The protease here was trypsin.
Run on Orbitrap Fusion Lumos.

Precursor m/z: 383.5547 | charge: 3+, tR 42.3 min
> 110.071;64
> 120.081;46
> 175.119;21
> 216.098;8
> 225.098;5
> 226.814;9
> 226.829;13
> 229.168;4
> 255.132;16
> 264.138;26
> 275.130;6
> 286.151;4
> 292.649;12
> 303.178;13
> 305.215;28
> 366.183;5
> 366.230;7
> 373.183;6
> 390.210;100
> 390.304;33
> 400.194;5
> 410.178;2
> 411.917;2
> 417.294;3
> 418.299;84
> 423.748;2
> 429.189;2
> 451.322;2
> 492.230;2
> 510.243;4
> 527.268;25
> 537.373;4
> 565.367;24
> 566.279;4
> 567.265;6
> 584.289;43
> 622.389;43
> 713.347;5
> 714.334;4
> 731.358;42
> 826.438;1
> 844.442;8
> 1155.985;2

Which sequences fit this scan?
[TMTpro]-LFGHSQR
Match confidence: 0.99

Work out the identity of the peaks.
y(1): 175.119
y(2): 303.178
y(3): 390.210
y(4): 527.268
y(4)++: 264.138
y(5): 584.289
y(5)++: 292.649
y(6): 731.358
y(6)++: 366.183
b(1): 418.299
b(2): 565.367
b(3): 622.389
b(5)++: 423.748
y(2)-NH3: 286.151
y(3)-NH3: 373.183
y(4)-NH3: 510.243
y(4)-H2O++: 255.132
y(5)-H2O: 566.279
y(5)-NH3: 567.265
y(6)-H2O: 713.347
y(6)-NH3: 714.334
a(1): 390.304
a(2): 537.373
int(SQ): 216.098
int(HS): 225.098
int(GHSQ): 410.178
int(FGHS): 429.189
imm H: 110.071
imm F: 120.081
tag ion: 305.215

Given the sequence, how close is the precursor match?
From the calculated m/z, 383.5547, an error of 0.0 ppm follows.

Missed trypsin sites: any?
Count: 0.

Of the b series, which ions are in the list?
b1, b2, b3 and b5.